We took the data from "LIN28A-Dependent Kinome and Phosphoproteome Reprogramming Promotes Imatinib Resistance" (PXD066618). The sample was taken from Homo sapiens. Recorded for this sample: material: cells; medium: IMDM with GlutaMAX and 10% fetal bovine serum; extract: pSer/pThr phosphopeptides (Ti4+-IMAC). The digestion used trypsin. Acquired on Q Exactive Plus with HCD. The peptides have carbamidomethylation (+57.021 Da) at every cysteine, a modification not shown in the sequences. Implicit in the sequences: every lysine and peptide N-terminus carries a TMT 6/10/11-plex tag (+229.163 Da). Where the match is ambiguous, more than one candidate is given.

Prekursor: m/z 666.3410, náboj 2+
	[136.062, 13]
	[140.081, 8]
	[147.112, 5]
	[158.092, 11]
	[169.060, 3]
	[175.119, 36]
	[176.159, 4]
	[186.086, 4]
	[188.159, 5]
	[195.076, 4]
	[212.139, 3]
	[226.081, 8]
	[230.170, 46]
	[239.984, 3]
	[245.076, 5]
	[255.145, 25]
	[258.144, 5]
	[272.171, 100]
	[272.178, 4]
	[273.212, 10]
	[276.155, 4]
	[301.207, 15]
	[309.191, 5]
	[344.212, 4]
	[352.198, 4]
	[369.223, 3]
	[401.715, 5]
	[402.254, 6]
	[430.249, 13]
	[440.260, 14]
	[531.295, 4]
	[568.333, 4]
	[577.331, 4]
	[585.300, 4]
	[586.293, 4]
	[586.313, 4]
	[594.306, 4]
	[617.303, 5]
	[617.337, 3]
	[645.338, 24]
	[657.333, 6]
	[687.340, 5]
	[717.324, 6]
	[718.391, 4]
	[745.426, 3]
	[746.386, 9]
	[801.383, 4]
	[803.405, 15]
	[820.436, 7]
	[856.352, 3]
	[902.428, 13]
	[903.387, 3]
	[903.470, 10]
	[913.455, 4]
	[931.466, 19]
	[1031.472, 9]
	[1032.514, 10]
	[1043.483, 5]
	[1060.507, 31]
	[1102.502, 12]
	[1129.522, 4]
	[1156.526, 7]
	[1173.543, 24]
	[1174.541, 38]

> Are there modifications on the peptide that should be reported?
No, none.

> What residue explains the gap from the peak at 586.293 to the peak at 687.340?
Subtraction gives 101.047, which matches the residue mass of threonine (T) (101.048).

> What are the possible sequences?
* AETNTGQEPR (0.99)

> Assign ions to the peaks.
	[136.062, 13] [?]
	[140.081, 8] [?]
	[147.112, 5] [?]
	[158.092, 11] [y1-NH3]
	[169.060, 3] [?]
	[175.119, 36] [y1]
	[176.159, 4] [?]
	[186.086, 4] [internal GQ]
	[188.159, 5] [?]
	[195.076, 4] [?]
	[212.139, 3] [?]
	[226.081, 8] [?]
	[230.170, 46] [tag ion]
	[239.984, 3] [?]
	[245.076, 5] [?]
	[255.145, 25] [y2-NH3]
	[258.144, 5] [?]
	[272.171, 100] [y2]
	[272.178, 4] [?]
	[273.212, 10] [a1]
	[276.155, 4] [?]
	[301.207, 15] [b1]
	[309.191, 5] [?]
	[344.212, 4] [?]
	[352.198, 4] [?]
	[369.223, 3] [?]
	[401.715, 5] [?]
	[402.254, 6] [a2]
	[430.249, 13] [b2]
	[440.260, 14] [?]
	[531.295, 4] [b3]
	[568.333, 4] [?]
	[577.331, 4] [?]
	[585.300, 4] [?]
	[586.293, 4] [y5]
	[586.313, 4] [?]
	[594.306, 4] [?]
	[617.303, 5] [?]
	[617.337, 3] [?]
	[645.338, 24] [b4]
	[657.333, 6] [prec-H2O++]
	[687.340, 5] [y6]
	[717.324, 6] [?]
	[718.391, 4] [a5]
	[745.426, 3] [?]
	[746.386, 9] [b5]
	[801.383, 4] [y7]
	[803.405, 15] [b6]
	[820.436, 7] [?]
	[856.352, 3] [?]
	[902.428, 13] [y8]
	[903.387, 3] [?]
	[903.470, 10] [a7]
	[913.455, 4] [b7-H2O]
	[931.466, 19] [b7]
	[1031.472, 9] [y9]
	[1032.514, 10] [a8]
	[1043.483, 5] [b8-NH3]
	[1060.507, 31] [b8]
	[1102.502, 12] [?]
	[1129.522, 4] [?]
	[1156.526, 7] [?]
	[1173.543, 24] [?]
	[1174.541, 38] [?]

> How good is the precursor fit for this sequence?
The calculated m/z equals 666.3413; accordingly, the error equals -0.4 ppm.

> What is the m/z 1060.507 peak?
The ion observed at m/z 1060.507 is b8. It represents the first 8 residues (AETNTGQE), charge 1+.